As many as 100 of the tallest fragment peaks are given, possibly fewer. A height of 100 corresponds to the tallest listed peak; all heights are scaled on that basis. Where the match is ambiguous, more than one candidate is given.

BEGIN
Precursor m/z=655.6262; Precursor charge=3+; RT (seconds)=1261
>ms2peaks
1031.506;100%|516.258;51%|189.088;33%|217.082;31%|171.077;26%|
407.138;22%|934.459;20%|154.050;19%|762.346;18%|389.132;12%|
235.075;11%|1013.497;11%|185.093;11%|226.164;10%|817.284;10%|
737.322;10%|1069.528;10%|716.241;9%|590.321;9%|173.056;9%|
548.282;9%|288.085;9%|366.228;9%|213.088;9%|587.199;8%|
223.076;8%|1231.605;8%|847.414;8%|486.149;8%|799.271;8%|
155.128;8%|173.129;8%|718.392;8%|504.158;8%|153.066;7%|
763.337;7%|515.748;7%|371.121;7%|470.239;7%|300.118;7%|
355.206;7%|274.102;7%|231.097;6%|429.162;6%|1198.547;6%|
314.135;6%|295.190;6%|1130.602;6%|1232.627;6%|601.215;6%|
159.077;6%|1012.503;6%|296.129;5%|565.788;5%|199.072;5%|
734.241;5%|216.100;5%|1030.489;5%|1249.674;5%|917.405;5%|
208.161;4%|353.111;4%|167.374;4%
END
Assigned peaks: [(208.16, "y2"), (295.19, "y3"), (366.23, "y4"), (590.32, "y6"), (718.39, "y7"), (847.41, "y8"), (934.46, "y9"), (1031.51, "y10"), (516.26, "y10(2+)"), (565.79, "y11(2+)"), (1231.61, "y12"), (217.08, "b2"), (274.10, "b3"), (389.13, "b4"), (504.16, "b5"), (734.24, "b7"), (1013.50, "y10-H2O"), (199.07, "b2-H2O"), (371.12, "b4-H2O"), (486.15, "b5-H2O"), (587.20, "b6-H2O"), (716.24, "b7-H2O"), (817.28, "b8-H2O"), (189.09, "a2"), (159.08, "int. AS"), (173.06, "int. DG"), (185.09, "int. PS"), (213.09, "int. TE-H2O"), (216.10, "int. QS"), (231.10, "int. TE"), (288.09, "int. DGD"), (314.14, "int. PSE")]
Proposed sequence: TDGDDTETVPSEQSHASGK(+4) [0.99]
Mods: a SILAC label on K19; Calculated monoisotopic mass: 1963.8545 Da; Backbone bonds with an ion: 14 of 18; From protein: Ribosome quality control complex subunit TCF25 (TCF25, Q9BQ70); Position in protein: 106-124; Observed mass: 1963.857 Da

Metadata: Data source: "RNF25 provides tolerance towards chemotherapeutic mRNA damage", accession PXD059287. The sample was sourced from Homo sapiens. Recorded for this sample: strain: HAP1; material: cells; dose: 5 µM; time: 4 hours; extract: diGly (ubiquitin remnant) peptide enrichment. The enzyme used for digestion was trypsin. Instrument: Q Exactive Plus, HCD.